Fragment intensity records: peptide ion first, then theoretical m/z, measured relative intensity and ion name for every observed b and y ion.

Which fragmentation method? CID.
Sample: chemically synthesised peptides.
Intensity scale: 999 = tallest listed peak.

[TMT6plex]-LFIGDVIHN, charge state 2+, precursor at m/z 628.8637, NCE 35
270.120 270 y2
343.254 40 b1
383.204 50 y3
384.206 10 y7^2
482.272 170 y4
490.323 30 b2
562.837 589 b8^2
597.299 60 y5
603.407 120 b3
654.321 20 y6
660.428 30 b4
767.405 20 y7
775.455 380 b5
874.524 320 b6
914.473 40 y8
987.608 999 b7

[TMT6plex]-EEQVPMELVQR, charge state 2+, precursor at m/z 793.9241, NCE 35
303.178 10 y2
359.213 160 b1
402.246 30 y3
488.255 270 b2
515.330 290 y4
616.314 649 b3
644.373 30 y5
715.382 899 b4
775.413 180 y6
812.435 30 b5
872.466 999 y7
943.476 80 b6
971.534 210 y8
1072.518 310 b7
1099.593 230 y9
1185.602 130 b8
1228.635 180 y10
1284.671 100 b9
1412.729 100 b10

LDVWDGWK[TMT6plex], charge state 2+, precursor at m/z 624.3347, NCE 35
229.118 40 b2
328.187 110 b3
376.276 999 y1
460.745 160 y5^2
510.279 230 y6^2
514.266 180 b4
562.355 290 y2
567.793 40 y7^2
619.377 170 y3
629.293 30 b5
686.314 120 b6
734.403 649 y4
872.394 739 b7
920.483 350 y5
1019.551 30 y6

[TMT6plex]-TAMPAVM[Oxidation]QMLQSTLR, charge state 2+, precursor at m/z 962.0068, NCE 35
402.255 599 b2
533.295 999 b3
701.385 400 b5
800.454 200 b6
848.466 200 y7
947.489 200 b7
1123.560 400 y9
1390.718 799 y12

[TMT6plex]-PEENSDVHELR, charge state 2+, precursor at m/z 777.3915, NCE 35
288.203 163 y2
417.246 22 y3
428.220 33 y7^2
456.266 130 b2
485.241 11 y8^2
549.762 11 y9^2
554.305 76 y4
569.272 119 b8^2
585.308 109 b3
614.284 22 y10^2
633.794 413 b9^2
653.373 825 y5
690.336 119 b10^2
699.351 98 b4
786.383 43 b5
855.432 43 y7
901.410 999 b6
969.475 109 y8
1000.478 206 b7
1098.517 109 y9
1137.537 87 b8
1227.560 33 y10
1266.580 239 b9
1379.664 152 b10

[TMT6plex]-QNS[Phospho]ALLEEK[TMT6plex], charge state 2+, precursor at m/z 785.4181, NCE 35
358.229 210 b1
376.276 490 y1
472.272 210 b2
505.318 509 y2
634.361 480 y3
639.270 30 b3
710.307 80 b4
747.445 709 y4
823.391 350 b5
860.529 280 y5
931.566 999 y6
936.475 230 b6
1065.518 280 b7
1098.565 90 y7
1194.561 230 b8
1212.607 80 y8

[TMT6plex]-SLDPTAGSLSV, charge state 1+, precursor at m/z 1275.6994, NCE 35
430.286 40 b2
545.313 999 b3
642.366 30 b4
731.393 120 y8
743.414 90 b5
814.451 170 b6
846.420 10 y9
871.472 110 b7
958.504 210 b8
959.504 20 y10
1071.588 400 b9
1158.620 300 b10

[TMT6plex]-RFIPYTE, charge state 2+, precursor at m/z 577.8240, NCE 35
249.108 260 y2
372.242 290 b4^2
386.271 160 b1
412.171 70 y3
453.774 420 b5^2
504.297 999 b6^2
509.224 490 y4
533.340 250 b2
622.308 50 y5
646.424 829 b3
743.477 30 b4
906.540 290 b5
1007.588 70 b6

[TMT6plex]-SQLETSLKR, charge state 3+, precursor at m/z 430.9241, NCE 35
175.119 250 y1
208.653 70 y3^2
252.169 160 y4^2
303.214 999 y2
317.202 140 b1
367.214 220 y6^2
416.298 649 y3
423.756 90 y7^2
445.261 799 b2
487.785 440 y8^2
503.330 529 y4
558.345 789 b3
604.378 879 y5
687.387 579 b4
733.420 210 y6
788.435 40 b5
875.467 20 b6
988.551 10 b7

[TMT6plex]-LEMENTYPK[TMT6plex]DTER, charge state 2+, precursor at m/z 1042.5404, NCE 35
343.254 90 b1
405.209 509 y3
472.297 380 b2
520.236 130 y4
569.309 10 y7^2
603.337 220 b3
619.833 20 y8^2
676.854 50 y9^2
732.380 460 b4
741.375 40 y10^2
782.926 40 b9^2
806.896 150 y11^2
840.439 310 b10^2
846.423 320 b5
871.417 90 y12^2
877.494 80 y5
890.963 20 b11^2
947.471 380 b6
955.484 340 b12^2
974.547 999 y6
1110.534 430 b7
1137.610 330 y7
1207.587 20 b8
1238.658 210 y8
1352.701 370 y9
1481.743 130 y10
1564.844 80 b9
1612.784 290 y11
1679.871 759 b10
1741.826 140 y12
1780.919 10 b11
1909.962 220 b12